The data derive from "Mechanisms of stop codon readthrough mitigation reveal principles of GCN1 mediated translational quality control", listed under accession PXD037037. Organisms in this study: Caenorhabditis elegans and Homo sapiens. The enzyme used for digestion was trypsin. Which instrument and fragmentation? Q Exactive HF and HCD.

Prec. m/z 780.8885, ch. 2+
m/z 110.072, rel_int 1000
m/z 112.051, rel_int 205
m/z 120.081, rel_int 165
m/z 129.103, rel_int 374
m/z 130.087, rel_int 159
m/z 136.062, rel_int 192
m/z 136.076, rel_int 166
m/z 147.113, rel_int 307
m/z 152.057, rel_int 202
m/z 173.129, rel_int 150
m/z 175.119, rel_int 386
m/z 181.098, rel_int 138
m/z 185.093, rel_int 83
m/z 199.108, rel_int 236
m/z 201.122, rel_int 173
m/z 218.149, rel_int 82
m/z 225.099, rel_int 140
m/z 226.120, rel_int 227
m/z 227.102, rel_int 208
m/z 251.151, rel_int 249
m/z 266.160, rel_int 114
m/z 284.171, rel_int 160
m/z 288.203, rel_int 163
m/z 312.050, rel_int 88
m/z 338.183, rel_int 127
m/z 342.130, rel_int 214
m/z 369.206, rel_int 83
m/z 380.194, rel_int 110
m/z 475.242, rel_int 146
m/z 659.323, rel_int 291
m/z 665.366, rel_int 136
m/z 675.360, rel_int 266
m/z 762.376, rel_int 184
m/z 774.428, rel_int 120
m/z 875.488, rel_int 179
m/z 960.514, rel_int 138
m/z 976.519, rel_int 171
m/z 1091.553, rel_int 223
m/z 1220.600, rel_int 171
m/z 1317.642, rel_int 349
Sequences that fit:
1. GSVPEDTTVTVHYR (99%)
Mods: none
Elemental formula: C67H105N19O24
Theoretical neutral mass: 1559.7580 Da
Error: +2.9 ppm
Cleavages seen: 10 of 13
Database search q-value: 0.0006
From protein: Calx-beta domain-containing protein (ncx-1, G5EF08)
Residues: 414-427
Organism: Caenorhabditis elegans
Observed mass: 1559.762 Da
Order not shown by the fragments: G1-V3, T10-V11
Peak assignments: imm. H at 110.07, imm. Y at 136.08, internal TV-CO at 173.13, y1 at 175.12, internal PE-CO at 199.11, internal TV at 201.12, b3-H2O at 226.12, internal PE at 227.10, y2 at 338.18, internal PED at 342.13, y3 at 475.24, y11²⁺ at 659.32, y5 at 675.36, y6 at 774.43, y7 at 875.49, y8 at 976.52, y9 at 1091.55, y10 at 1220.60, y11 at 1317.64